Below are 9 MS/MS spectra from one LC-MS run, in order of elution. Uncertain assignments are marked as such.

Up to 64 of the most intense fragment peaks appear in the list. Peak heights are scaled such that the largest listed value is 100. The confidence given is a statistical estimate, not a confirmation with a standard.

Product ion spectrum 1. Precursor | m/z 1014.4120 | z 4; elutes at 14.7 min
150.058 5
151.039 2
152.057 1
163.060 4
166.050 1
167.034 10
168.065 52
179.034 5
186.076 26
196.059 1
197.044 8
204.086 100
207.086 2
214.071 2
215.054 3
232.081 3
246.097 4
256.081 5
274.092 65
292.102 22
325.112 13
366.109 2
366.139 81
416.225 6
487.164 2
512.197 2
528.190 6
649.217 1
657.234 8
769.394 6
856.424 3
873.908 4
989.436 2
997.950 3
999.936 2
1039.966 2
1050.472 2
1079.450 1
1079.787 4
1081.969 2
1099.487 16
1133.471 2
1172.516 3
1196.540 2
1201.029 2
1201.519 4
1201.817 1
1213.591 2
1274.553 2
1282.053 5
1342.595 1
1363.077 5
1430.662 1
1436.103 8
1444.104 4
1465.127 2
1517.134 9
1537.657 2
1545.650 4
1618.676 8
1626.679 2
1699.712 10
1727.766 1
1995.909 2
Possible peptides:
1) AQHN(HexNAc4Hex5Fuc1NeuAc1)DSEQTQSPQQPGSR, probability 0.90
Explained peaks:
416.225,y4
769.394,y7
856.424,y8
1213.591,y11
168.065,HexNAc-2H2O oxonium
186.076,HexNAc-H2O oxonium
204.086,HexNAc oxonium
274.092,NeuAc-H2O oxonium
292.102,NeuAc oxonium
366.139,HexHexNAc oxonium
512.197,HexHexNAcFuc oxonium
528.190,Hex2HexNAc oxonium
657.234,HexHexNAcNeuAc oxonium
997.950,Y0++
1099.487,Y1++
1172.516,Y1+Fuc++
1201.029,Y2++
1282.053,Y3++
1363.077,Y4++
1444.104,Y5++

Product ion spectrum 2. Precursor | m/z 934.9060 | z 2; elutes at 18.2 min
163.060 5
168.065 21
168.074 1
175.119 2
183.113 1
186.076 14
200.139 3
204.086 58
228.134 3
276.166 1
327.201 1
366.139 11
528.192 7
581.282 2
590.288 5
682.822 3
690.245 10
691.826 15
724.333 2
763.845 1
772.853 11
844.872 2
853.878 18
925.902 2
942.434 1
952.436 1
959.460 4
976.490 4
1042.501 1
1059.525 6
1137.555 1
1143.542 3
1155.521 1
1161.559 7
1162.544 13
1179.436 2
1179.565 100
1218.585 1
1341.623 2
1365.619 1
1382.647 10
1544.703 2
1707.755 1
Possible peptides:
1) QVVEN(HexNAc2Hex3)MTR, probability 0.90
Explained peaks:
175.119,y1
276.166,y2
228.134,b2
327.201,b3
200.139,a2
168.065,HexNAc-2H2O oxonium
186.076,HexNAc-H2O oxonium
204.086,HexNAc oxonium
366.139,HexHexNAc oxonium
528.192,Hex2HexNAc oxonium
590.288,Y1++
691.826,Y2++
772.853,Y3++
853.878,Y4++
976.490,Y0
1179.565,Y1
1382.647,Y2
1544.703,Y3

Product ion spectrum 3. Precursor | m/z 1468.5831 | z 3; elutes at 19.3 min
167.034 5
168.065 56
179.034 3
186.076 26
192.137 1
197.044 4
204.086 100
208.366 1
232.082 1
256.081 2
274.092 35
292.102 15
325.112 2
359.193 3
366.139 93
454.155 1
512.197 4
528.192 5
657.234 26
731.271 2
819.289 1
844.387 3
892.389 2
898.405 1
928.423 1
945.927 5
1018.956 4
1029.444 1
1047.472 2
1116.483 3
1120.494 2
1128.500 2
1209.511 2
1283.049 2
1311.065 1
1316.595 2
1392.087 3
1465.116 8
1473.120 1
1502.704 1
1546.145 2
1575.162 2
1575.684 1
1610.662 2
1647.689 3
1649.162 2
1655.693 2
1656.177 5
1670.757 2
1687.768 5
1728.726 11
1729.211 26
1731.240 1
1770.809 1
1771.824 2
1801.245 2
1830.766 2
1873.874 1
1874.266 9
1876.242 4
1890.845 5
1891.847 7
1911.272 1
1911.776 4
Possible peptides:
1) NASVSISHNSC(cam)TAPDK with an N-glycan of composition HexNAc5Hex6Fuc1NeuAc2 (+2715.963 Da); the site is not settled, probability 0.90
Explained peaks:
359.193,y3
892.389,y8
1029.444,y9
1116.483,y10
1316.595,y12
1502.704,y14
168.065,HexNAc-2H2O oxonium
186.076,HexNAc-H2O oxonium
204.086,HexNAc oxonium
274.092,NeuAc-H2O oxonium
292.102,NeuAc oxonium
366.139,HexHexNAc oxonium
512.197,HexHexNAcFuc oxonium
528.192,Hex2HexNAc oxonium
657.234,HexHexNAcNeuAc oxonium
844.387,Y0++
945.927,Y1++
1018.956,Y1+Fuc++
1047.472,Y2++
1120.494,Y2+Fuc++
1128.500,Y3++
1209.511,Y4++
1687.768,Y0
1890.845,Y1
1891.847,Y1 isotope

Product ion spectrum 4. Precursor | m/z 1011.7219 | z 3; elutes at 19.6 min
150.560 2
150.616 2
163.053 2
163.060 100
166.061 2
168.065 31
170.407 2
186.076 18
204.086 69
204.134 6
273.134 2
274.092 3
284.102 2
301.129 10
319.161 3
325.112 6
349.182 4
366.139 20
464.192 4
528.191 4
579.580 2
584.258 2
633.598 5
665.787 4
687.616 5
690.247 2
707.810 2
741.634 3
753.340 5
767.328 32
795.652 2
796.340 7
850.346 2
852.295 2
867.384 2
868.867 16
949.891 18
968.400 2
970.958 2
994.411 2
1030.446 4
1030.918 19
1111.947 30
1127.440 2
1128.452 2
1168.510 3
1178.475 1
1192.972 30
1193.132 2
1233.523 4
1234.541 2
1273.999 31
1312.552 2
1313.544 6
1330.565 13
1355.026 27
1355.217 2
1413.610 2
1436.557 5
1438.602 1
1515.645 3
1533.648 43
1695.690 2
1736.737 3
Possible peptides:
1) YHYNGTFEDGK carrying about 1703 Da of N-glycan of unsettled composition, probability 0.90
Explained peaks:
204.134,y2
319.161,y3
753.340,y7
867.384,y8
1030.446,y9
584.258,y10++
301.129,b2
464.192,b3
1127.440,b9
994.411,b8-H2O
273.134,a2
168.065,HexNAc-2H2O oxonium
186.076,HexNAc-H2O oxonium
204.086,HexNAc oxonium
366.139,HexHexNAc oxonium
528.191,Hex2HexNAc oxonium
579.580,Y2+++
633.598,Y3+++
665.787,Y0++
687.616,Y4+++
741.634,Y5+++
767.328,Y1++
868.867,Y2++
949.891,Y3++
1030.918,Y4++
1111.947,Y5++
1330.565,Y0
1533.648,Y1
1736.737,Y2
1128.452,b9 isotope

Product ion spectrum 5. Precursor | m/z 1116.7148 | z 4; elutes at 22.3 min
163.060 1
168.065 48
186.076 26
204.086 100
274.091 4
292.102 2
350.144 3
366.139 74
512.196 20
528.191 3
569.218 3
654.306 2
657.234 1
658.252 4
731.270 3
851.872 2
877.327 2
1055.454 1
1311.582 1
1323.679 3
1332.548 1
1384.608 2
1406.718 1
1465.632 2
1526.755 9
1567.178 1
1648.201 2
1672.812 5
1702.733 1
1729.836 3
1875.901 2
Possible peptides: no peptide assigned

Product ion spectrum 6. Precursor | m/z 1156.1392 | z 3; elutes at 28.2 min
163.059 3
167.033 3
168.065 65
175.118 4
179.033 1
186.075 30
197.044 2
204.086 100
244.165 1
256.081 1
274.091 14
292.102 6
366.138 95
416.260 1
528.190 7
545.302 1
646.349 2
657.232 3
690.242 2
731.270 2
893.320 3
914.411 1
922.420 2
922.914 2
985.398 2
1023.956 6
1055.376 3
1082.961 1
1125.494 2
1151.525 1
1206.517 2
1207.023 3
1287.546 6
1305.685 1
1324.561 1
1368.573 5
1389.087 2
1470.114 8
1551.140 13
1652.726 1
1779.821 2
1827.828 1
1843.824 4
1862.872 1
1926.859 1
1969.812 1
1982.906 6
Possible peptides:
1) GTFTDC(cam)ALANM(ox)TEQIR plus an N-glycan near 1623 Da; its composition is open, probability 0.90
Explained peaks:
175.118,y1
416.260,y3
545.302,y4
646.349,y5
168.065,HexNAc-2H2O oxonium
186.075,HexNAc-H2O oxonium
204.086,HexNAc oxonium
366.138,HexHexNAc oxonium
528.190,Hex2HexNAc oxonium
922.420,Y0++
1023.956,Y1++
1125.494,Y2++
1206.517,Y3++
1287.546,Y4++
1368.573,Y5++
1843.824,Y0
922.914,Y0++ isotope
1207.023,Y3++ isotope

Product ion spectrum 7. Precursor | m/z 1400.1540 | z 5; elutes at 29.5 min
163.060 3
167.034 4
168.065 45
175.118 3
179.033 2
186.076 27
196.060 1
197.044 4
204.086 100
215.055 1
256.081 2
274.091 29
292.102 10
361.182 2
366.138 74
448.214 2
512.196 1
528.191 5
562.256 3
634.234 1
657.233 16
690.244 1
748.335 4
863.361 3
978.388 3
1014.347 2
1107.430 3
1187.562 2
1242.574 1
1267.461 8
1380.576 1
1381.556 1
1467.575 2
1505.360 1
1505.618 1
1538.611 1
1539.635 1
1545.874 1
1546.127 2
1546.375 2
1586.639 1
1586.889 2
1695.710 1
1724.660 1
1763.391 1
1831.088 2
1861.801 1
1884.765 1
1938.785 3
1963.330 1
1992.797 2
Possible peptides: no reliable match

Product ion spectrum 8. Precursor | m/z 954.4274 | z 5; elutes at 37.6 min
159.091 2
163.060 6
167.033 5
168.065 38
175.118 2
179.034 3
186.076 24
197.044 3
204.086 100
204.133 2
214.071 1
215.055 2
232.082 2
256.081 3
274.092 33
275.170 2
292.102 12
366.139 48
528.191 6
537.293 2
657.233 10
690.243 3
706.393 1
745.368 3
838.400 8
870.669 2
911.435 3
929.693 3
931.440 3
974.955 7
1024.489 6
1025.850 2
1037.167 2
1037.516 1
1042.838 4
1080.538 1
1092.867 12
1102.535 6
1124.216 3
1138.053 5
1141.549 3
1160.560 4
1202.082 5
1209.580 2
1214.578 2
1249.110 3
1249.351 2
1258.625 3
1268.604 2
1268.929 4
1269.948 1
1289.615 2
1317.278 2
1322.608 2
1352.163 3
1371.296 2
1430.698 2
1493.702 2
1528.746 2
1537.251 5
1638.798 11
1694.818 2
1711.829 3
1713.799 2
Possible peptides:
1) VN(HexNAc3Hex4Fuc1NeuAc1)GTWLQAGVVSWGEGC(cam)AQPNRPGIYTR, probability 0.90
Explained peaks:
175.118,y1
706.393,y6
537.293,y9++
745.368,y13++
838.400,y15++
931.440,y16++
974.955,y17++
1024.489,y18++
1102.535,y20++
1138.053,y21++
1202.082,y22++
1258.625,y23++
1430.698,y26++
168.065,HexNAc-2H2O oxonium
186.076,HexNAc-H2O oxonium
204.086,HexNAc oxonium
274.092,NeuAc-H2O oxonium
292.102,NeuAc oxonium
366.139,HexHexNAc oxonium
528.191,Hex2HexNAc oxonium
657.233,HexHexNAcNeuAc oxonium
870.669,Y2++++
1092.867,Y1+++
1141.549,Y1+Fuc+++
1160.560,Y2+++
1214.578,Y3+++
1322.608,Y5+++
1537.251,Y0++
1638.798,Y1++
1711.829,Y1+Fuc++
159.091,imm(W)

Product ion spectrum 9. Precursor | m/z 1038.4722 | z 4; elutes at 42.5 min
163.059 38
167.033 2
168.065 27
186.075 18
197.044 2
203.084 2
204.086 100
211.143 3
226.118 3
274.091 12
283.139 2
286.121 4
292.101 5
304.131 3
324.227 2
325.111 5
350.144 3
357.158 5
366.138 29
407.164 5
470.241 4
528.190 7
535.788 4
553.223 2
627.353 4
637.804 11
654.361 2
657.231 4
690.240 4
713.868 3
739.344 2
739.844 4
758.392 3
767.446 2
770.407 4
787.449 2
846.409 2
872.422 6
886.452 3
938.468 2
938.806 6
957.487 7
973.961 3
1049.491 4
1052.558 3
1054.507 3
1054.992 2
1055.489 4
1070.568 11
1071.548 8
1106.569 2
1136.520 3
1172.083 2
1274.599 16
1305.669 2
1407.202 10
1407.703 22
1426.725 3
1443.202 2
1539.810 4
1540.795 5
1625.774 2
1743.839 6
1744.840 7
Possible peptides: unassigned

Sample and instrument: The enzyme used for digestion was trypsin. The peptide ions were fragmented by HCD.